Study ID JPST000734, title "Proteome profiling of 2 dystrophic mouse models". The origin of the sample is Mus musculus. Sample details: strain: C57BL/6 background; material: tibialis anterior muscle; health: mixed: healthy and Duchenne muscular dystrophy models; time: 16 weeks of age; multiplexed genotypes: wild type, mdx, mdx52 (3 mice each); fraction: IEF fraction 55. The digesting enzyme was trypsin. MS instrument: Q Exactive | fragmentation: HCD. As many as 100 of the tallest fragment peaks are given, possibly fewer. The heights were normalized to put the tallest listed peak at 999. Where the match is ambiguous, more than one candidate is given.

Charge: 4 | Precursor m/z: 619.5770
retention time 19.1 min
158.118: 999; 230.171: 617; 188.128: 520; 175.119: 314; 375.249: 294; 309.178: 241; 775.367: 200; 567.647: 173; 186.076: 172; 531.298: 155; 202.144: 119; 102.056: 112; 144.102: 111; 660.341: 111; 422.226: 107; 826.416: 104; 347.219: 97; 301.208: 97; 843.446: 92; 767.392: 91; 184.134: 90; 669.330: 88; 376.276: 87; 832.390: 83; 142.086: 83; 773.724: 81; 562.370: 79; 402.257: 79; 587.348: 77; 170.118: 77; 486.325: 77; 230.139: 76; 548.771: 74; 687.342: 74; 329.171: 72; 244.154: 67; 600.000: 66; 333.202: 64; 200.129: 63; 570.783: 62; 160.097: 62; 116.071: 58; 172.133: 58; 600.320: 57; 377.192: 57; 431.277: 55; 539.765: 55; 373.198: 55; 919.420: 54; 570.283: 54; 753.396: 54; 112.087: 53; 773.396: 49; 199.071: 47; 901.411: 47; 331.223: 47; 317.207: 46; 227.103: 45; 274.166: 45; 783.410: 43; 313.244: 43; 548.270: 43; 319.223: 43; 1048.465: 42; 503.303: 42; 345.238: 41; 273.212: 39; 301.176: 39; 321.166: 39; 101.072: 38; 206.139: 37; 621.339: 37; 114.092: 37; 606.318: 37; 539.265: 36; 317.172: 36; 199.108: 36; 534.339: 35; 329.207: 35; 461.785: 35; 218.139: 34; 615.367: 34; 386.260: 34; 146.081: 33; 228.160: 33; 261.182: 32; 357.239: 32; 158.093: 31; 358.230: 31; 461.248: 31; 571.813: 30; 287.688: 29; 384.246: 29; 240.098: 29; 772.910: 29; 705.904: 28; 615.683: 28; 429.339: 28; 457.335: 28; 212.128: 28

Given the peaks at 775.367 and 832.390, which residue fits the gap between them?
Measured gap 57.023 versus residue mass 57.021: a match to glycine (G).

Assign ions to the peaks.
mz,ion
175.119,y1
331.223,y2
309.178,y5++
843.446,y7
422.226,y7++
567.647,y13+++
301.208,b1
402.257,b2
531.298,b3
660.341,b4
775.367,b5
832.390,b6
919.420,b7
1048.465,b8
767.392,b10++
158.093,y1-NH3
600.320,y5-NH3
826.416,y7-NH3
705.904,y10-NH3++
384.246,b2-H2O
901.411,b7-H2O
273.212,a1
503.303,a3
615.367,int(EQK[+229.1629])
669.330,int(PEATNR)
101.072,immonium Q
102.056,immonium E
112.087,immonium R-NH3
230.171,intact tag

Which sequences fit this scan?
[+229.1629]-ATEEDGSEQK[+229.1629]VPEATNRR - secure, 99%

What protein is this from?
Antithrombin-III (Serpinc1, P32261), residues 63 to 80.

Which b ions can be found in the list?
b1, b2, b3, b4, b5, b6, b7, b8 and b10.

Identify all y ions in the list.
y1, y2, y5, y7 and y13.